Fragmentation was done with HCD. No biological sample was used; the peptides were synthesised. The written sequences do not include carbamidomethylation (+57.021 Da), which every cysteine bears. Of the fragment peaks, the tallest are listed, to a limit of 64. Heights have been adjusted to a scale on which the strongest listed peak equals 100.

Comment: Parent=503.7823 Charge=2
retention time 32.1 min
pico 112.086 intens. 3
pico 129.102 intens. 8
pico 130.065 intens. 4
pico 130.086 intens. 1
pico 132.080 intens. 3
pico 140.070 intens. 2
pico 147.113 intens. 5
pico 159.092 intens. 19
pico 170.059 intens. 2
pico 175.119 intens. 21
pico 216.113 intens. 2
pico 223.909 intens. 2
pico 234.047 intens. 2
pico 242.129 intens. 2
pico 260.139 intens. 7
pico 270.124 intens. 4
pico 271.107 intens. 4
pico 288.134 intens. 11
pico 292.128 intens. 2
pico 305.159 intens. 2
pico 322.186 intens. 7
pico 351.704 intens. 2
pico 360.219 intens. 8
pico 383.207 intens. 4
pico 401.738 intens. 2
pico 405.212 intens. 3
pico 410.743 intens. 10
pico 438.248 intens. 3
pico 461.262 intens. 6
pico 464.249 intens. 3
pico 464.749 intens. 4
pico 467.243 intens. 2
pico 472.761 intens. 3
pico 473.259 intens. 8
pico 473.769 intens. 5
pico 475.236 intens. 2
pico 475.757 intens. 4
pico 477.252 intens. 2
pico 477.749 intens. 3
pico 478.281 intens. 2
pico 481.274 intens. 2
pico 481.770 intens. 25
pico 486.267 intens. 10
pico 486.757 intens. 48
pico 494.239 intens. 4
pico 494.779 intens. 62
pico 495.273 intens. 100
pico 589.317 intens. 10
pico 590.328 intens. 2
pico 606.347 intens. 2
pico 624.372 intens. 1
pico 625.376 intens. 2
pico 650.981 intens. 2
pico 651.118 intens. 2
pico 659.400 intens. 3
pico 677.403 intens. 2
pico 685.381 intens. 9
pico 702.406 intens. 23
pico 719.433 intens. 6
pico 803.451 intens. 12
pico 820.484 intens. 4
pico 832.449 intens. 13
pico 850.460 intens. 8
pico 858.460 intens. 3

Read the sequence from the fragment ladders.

Precursor: m/z 503.7823; charge: 2+; neutral mass: 1005.550 Da.

From a start of water plus a proton (19.018), the y ions read from the C-terminal end:
y1 175.119: +156.101 = R
y2 322.186: +147.067 = F
y4 606.347: +284.161 = a gap (could be Q + R, in either order)
y5 719.433: +113.086 = L/I
y6 820.484: +101.051 = T
Step from the final y ion to the whole peptide (MH+): 186.07 = W

b ladder, read from the N-terminal end, beginning with a proton (1.007):
b2 288.134: +287.127 = a gap (could be M + R, or T + W, in either order)
b? 685.381: +397.247 = an unresolved gap
b? 832.449: +147.068 = F
Taking water and the last b ion from MH+ leaves 156.10 = R

These steps get as far as WTL{284.161}FR, leaving the gaps open. L stands for leucine or isoleucine, which have the same mass.

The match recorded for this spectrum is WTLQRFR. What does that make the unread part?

- QR: calculated 284.160, observed 284.161
The peptide's calculated mass is 1005.551 Da.

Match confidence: 0.99
Marked peaks: 112.086 -> immonium R-NH3, 159.092 -> immonium W, 175.119 -> y1, 260.139 -> a2, 270.124 -> b2-H2O, 288.134 -> b2, 305.159 -> y2-NH3, 322.186 -> y2, 351.704 -> y5-NH3 2+, 360.219 -> y5 2+, 383.207 -> b3-H2O, 401.738 -> y6-H2O 2+, 410.743 -> y6 2+, 461.262 -> y3-NH3, 494.779 -> precursor-H2O 2+, 495.273 -> precursor-NH3 2+, 589.317 -> y4-NH3, 606.347 -> y4, 685.381 -> b5, 702.406 -> y5-NH3, 719.433 -> y5, 803.451 -> y6-NH3, 820.484 -> y6, 832.449 -> b6